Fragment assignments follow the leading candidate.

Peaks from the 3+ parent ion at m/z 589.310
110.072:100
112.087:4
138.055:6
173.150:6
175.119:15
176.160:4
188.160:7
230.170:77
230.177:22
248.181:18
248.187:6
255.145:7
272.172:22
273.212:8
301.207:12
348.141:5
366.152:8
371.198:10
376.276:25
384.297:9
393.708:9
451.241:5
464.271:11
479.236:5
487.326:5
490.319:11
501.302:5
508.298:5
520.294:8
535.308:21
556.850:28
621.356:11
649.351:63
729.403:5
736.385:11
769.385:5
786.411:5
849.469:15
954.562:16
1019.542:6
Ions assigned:
175.119: y1 +R
272.172: y2 +P
508.298: y4 +HV
736.385: y6 +NN
849.469: y7 +I
301.207: b1 +(+229.16)-A
464.271: b2 +Y
535.308: b3 +A
649.351: b4 +N
786.411: b5 +H
393.708: b5(2+)
255.145: y2-17
769.385: b5-17
273.212: a1
621.356: a4
366.152: NNH internal
479.236: INNH internal
110.072: imm. H
112.087: imm. R-17
230.170: cleaved tag
Match: (+229.16)-AYANHMINNHVPR (99%)
Modified residues: a TMT 6/10/11-plex tag on the N-terminus; Molecular formula: C74[13C]4H121N24[15N]O20S; Explained intensity: 67%; Bond coverage: 10 of 12; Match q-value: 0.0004; Protein: Pogo transposable element with ZNF domain (POGZ, Q7Z3K3); Position in protein: 785-797; Protein's organism: Homo sapiens; Precursor neutral mass: 1764.908 Da

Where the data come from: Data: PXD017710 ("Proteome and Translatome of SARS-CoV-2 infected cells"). Organism of origin: Homo sapiens. Experimental condition: run type: fraction series; material: cells; fraction: 5. The digestion used trypsin. Instrument: Q Exactive HF (fragmentation by HCD).